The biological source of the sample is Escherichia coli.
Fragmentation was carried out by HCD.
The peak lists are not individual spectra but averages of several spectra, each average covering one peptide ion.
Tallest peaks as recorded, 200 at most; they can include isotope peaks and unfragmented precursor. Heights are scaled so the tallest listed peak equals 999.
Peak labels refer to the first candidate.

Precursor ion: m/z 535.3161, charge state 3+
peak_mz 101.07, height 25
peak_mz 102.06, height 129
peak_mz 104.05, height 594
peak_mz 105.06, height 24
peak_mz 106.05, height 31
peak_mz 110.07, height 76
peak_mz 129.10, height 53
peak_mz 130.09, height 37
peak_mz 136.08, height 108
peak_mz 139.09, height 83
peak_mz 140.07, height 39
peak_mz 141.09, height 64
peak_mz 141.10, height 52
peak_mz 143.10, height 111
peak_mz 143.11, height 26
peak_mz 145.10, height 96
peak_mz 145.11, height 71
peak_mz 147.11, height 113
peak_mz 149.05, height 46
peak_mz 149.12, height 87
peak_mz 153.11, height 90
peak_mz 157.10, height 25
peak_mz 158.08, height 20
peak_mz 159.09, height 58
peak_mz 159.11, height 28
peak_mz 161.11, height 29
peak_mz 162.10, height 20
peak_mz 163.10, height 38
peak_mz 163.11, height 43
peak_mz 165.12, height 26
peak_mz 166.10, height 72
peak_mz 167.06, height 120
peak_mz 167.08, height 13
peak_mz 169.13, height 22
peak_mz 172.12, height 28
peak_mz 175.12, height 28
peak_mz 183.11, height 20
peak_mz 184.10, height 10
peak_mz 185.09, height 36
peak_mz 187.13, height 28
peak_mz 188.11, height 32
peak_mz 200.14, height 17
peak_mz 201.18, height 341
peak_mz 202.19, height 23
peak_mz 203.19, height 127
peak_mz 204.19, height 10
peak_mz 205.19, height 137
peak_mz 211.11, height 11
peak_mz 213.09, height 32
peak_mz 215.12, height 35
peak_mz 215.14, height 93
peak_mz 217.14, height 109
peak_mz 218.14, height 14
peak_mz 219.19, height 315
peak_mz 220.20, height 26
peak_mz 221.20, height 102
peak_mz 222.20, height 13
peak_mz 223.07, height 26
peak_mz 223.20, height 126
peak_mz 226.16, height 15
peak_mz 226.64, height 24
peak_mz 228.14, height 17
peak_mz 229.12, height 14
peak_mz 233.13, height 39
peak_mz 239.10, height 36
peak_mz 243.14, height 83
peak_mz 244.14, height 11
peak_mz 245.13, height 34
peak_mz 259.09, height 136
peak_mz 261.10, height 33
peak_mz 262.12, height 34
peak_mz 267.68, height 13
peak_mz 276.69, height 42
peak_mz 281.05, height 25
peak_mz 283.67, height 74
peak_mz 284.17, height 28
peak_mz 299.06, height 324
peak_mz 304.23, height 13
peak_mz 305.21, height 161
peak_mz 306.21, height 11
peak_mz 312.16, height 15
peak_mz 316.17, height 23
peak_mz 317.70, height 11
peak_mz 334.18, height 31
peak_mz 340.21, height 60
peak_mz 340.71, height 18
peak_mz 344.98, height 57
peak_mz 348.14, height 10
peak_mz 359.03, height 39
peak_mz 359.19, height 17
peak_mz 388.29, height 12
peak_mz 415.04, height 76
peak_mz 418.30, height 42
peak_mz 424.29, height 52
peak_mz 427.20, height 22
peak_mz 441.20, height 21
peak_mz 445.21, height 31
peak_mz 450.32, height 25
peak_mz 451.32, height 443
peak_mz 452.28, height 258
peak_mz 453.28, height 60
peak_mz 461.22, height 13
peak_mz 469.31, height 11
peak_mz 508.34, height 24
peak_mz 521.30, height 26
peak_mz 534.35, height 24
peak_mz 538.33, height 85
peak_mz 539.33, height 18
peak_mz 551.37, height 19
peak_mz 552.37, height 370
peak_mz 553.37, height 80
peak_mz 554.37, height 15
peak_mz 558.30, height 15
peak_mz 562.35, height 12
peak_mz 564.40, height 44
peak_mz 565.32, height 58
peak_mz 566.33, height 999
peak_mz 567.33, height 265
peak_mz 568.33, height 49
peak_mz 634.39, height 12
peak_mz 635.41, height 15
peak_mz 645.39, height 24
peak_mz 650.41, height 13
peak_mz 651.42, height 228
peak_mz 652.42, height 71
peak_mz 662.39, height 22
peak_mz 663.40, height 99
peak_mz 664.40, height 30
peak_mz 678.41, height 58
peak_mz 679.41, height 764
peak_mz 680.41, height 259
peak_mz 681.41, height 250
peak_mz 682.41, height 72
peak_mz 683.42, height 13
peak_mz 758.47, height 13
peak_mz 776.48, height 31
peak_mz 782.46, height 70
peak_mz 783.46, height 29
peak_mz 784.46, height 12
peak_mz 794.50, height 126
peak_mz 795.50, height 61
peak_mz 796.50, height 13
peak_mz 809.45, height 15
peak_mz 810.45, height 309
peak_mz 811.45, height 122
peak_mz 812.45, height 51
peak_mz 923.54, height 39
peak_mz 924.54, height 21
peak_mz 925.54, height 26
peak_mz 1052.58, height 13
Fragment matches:
y(1): 451.32
y(1)(2+): 226.16
y(2): 552.37
y(2)(2+): 276.69
y(4): 794.50
y(5): 925.54
b(2): 566.33
b(3): 679.41
b(4): 810.45
b(5): 923.54
b(6): 1052.58
y(2)-18: 534.35
y(2)-18(2+): 267.68
y(3)-18: 663.40
y(4)-18: 776.48
a(1): 424.29
a(2): 538.33
a(3): 651.42
a(4): 782.46
internal NL-28: 200.14
internal LE-28: 215.14
internal LM-28: 217.14
internal NL: 228.14
internal LE: 243.14
internal LM: 245.13
Imm-E: 102.06
Imm-M: 104.05
intact tag: 305.21
Imm-M M+1: 105.06
internal LM-28 M+1: 218.14
internal LE M+1: 244.14
intact tag M+1: 306.21
a(2) M+1: 539.33
y(2) M+1: 553.37
y(2) M+2: 554.37
b(2) M+1: 567.33
b(2) M+2: 568.33
a(3) M+1: 652.42
y(3)-18 M+1: 664.40
b(3) M+1: 680.41
a(4) M+1: 783.46
a(4) M+2: 784.46
y(4) M+1: 795.50
y(4) M+2: 796.50
b(4) M+1: 811.45
b(4) M+2: 812.45
b(5) M+1: 924.54
First choice: [iTRAQ8plex]-FNLMLETK[iTRAQ8plex]
How sure: 99%
Mods: an iTRAQ 8-plex tag on the N-terminus and an iTRAQ 8-plex tag on K8 | Molecular formula: C59[13C]14H122N16[15N]2O19S | Explained intensity: 52% | Bonds covered: 6 of 7 | Protein match: Dihydrolipoyl dehydrogenase (lpdA, P0A9P0) | Location: 230-237 | Organism: Escherichia coli | Stretches of unproven order: F1-N2